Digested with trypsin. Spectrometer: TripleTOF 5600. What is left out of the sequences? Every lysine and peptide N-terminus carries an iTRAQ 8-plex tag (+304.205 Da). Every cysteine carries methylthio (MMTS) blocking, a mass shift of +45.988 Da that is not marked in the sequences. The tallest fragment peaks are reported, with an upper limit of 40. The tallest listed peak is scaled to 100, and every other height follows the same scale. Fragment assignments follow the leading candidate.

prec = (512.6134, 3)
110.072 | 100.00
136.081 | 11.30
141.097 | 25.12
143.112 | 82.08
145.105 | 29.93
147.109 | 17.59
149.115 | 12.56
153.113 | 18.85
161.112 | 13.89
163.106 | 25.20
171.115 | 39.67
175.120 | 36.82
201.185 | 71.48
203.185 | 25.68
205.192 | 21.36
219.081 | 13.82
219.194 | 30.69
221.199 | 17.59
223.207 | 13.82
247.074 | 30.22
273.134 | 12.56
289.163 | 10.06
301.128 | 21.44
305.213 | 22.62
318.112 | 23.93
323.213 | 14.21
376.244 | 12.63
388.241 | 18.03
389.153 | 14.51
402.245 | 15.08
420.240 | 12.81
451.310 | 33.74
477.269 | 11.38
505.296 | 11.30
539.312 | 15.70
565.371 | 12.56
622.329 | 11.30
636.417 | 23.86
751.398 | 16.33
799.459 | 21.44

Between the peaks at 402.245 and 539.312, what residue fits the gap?
Taking the difference yields 137.067, in agreement with histidine (H), residue mass 137.059.

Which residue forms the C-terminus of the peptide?
Arginine, R.

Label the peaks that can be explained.
imm(H) 110.072
y1 175.120
cleaved tag 305.213
y4 539.312
y3 402.245
b3 622.329
y2 289.163

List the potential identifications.
- TSEEFVHINR (very likely)

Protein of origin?
Lipopolysaccharide-responsive and beige-like anchor protein (LRBA, P50851), residues 2399 to 2408.